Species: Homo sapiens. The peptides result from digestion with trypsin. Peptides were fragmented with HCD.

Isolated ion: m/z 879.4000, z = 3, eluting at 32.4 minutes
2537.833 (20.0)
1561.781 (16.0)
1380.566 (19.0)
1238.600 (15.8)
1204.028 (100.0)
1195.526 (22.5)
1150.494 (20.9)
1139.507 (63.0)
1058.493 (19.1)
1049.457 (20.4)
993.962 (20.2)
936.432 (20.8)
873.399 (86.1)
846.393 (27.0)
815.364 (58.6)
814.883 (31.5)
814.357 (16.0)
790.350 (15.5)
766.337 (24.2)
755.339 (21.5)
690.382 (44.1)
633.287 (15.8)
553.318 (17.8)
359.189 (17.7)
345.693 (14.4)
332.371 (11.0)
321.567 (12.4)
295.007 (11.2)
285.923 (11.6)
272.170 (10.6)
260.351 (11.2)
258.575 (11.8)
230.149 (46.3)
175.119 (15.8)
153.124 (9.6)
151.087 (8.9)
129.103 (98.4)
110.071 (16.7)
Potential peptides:
1. TKEYQDLQHLDN(deam)EESDHHQLR	55%
2. TKEYQDLQ(deam)HLDNEESDHHQLR	30%
3. other	15%
Protein match: Asialoglycoprotein receptor 1 (ASGR1, P07306); Taxon: Homo sapiens
Fragment ions for the leading candidate: y1 (175.119), y4 (553.318), y5 (690.382), y5++ (345.693), y10++ (633.287), y11 (1380.566), y15++ (936.432), y16++ (993.962), y18++ (1139.507), y19++ (1204.028), b2 (230.149), b3 (359.189), y17-NH3++ (1049.457), y19-NH3++ (1195.526), b10-H2O (1238.600), p-H2O+++ (873.399), imm H (110.071)